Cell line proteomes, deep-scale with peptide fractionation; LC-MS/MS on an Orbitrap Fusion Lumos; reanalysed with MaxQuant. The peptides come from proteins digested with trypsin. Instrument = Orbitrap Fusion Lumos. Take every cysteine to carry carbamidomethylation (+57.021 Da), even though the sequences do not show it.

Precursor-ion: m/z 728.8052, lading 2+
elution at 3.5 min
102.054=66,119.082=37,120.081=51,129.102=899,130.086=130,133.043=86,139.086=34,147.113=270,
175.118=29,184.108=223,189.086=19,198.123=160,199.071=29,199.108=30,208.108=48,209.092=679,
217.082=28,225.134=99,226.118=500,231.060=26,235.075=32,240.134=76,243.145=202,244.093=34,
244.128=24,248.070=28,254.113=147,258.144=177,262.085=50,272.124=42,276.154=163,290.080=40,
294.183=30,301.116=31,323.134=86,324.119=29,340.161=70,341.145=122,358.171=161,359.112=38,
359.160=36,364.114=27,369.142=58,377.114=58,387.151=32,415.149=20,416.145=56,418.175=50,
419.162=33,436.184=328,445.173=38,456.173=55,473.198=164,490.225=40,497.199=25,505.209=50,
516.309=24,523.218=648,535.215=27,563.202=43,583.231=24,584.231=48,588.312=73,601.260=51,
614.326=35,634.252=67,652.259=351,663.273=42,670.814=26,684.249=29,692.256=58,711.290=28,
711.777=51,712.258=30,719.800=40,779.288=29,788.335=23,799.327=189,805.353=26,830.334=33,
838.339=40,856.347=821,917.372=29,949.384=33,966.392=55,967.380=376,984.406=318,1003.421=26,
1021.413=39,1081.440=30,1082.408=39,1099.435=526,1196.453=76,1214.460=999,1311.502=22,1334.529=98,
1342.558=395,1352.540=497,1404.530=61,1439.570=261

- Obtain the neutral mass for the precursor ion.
  1455.596 Da, calculated as (m/z − 1.00728) × 2.

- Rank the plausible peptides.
  NKDDQGFESCEK
Probability correct: 0.99

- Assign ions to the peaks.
  102.054 -> immonium E; 120.081 -> immonium F; 129.102 -> y1-H2O; 130.086 -> y1-NH3; 133.043 -> immonium C(cam); 147.113 -> y1; 189.086 -> internal ES-CO; 199.071 -> internal ES-H2O; 217.082 -> internal ES; 225.134 -> b2-H2O; 226.118 -> b2-NH3; 231.060 -> internal DD; 243.145 -> b2; 244.093 -> internal DQ; 244.128 -> internal KD; 248.070 -> internal SC; 258.144 -> y2-H2O; 262.085 -> internal CE-CO; 276.154 -> y2; 290.080 -> internal CE; 301.116 -> internal DQG; 340.161 -> b3-H2O; 341.145 -> b3-NH3; 358.171 -> b3; 377.114 -> internal ESC; 418.175 -> y3-H2O; 419.162 -> y3-NH3; 436.184 -> y3; 456.173 -> b4-NH3; 473.198 -> b4; 505.209 -> y4-H2O; 523.218 -> y4; 584.231 -> b5-NH3; 601.260 -> b5; 634.252 -> y5-H2O; 652.259 -> y5; 663.273 -> y11-NH3^2+; 719.800 -> parent-H2O^2+; 799.327 -> y6; 805.353 -> b7; 838.339 -> y7-H2O; 856.347 -> y7; 966.392 -> y8-H2O; 967.380 -> y8-NH3; 984.406 -> y8; 1021.413 -> b9; 1082.408 -> y9-NH3; 1099.435 -> y9; 1196.453 -> y10-H2O; 1214.460 -> y10; 1342.558 -> y11

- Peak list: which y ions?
  y1, y2, y3, y4, y5, y6, y7, y8, y9, y10 and y11.